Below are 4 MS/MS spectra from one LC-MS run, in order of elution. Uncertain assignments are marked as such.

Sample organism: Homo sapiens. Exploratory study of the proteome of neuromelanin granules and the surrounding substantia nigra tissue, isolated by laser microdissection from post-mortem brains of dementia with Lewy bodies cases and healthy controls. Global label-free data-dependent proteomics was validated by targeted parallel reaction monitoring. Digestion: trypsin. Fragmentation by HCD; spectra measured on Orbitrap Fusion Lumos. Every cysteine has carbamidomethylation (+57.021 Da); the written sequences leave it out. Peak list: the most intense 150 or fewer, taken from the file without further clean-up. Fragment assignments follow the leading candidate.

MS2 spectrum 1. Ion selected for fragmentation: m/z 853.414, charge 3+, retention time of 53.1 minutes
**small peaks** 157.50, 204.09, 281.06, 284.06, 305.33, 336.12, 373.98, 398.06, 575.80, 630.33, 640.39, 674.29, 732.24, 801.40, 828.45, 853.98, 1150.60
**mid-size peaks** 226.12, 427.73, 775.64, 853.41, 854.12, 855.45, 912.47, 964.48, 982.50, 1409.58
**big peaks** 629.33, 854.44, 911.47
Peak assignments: no assignments
Assignment: not identified

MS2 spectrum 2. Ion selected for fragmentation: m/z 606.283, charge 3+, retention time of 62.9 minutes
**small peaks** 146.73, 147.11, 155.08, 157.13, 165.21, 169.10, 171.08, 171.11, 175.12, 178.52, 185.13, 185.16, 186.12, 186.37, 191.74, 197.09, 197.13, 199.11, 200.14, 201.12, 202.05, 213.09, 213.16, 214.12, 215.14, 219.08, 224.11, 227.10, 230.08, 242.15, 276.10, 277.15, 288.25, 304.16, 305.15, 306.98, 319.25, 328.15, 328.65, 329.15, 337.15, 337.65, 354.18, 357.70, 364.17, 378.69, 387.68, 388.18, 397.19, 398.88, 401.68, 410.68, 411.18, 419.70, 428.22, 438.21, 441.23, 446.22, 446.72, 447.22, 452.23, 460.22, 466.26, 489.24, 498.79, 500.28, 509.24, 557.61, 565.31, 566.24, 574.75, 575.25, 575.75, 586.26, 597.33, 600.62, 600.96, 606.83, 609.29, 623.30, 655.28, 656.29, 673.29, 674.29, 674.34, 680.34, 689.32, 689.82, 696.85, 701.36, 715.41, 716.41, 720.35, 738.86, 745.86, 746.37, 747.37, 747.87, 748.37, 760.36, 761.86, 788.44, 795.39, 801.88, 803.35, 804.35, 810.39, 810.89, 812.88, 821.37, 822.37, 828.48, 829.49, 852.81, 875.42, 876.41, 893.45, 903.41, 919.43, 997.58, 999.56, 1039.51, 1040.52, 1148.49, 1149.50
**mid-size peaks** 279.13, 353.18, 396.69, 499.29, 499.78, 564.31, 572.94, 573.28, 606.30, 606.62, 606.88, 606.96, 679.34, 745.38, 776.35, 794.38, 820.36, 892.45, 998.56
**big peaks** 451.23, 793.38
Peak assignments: no assignments
Assignment: unknown

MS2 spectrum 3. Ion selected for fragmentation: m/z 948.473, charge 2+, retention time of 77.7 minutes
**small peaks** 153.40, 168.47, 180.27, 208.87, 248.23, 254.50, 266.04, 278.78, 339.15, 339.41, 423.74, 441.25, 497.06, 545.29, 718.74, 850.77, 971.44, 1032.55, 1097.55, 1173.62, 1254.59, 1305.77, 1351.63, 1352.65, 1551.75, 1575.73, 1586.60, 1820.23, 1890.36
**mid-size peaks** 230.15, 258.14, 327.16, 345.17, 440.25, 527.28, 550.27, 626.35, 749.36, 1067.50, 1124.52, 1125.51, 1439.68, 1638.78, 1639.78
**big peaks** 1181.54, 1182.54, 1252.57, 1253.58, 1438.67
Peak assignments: no assignments
Assignment: unidentified

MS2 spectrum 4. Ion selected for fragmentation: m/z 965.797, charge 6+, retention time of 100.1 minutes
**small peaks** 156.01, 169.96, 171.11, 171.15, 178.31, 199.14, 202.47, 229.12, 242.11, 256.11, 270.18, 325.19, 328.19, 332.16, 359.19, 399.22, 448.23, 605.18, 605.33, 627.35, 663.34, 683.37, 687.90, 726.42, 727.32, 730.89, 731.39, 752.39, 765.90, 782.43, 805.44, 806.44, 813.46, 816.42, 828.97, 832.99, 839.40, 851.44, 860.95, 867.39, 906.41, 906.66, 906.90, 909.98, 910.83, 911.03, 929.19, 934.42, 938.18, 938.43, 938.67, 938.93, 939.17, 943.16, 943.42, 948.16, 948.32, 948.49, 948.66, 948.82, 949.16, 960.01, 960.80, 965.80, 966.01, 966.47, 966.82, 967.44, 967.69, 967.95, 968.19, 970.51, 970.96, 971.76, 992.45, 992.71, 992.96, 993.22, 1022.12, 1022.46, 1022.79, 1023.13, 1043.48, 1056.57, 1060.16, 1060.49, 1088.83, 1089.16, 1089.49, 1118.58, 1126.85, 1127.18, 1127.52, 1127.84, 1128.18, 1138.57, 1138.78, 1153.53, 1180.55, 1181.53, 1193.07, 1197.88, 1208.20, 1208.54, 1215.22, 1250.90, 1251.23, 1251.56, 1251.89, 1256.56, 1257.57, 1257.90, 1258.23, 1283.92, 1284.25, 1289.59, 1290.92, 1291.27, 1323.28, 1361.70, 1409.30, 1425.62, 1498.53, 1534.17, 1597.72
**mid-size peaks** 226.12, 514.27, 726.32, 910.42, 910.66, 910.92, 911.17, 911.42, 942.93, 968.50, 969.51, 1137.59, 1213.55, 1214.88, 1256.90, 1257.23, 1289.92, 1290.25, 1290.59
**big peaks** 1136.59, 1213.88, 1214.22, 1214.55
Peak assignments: no assignments
Assignment: no peptide assigned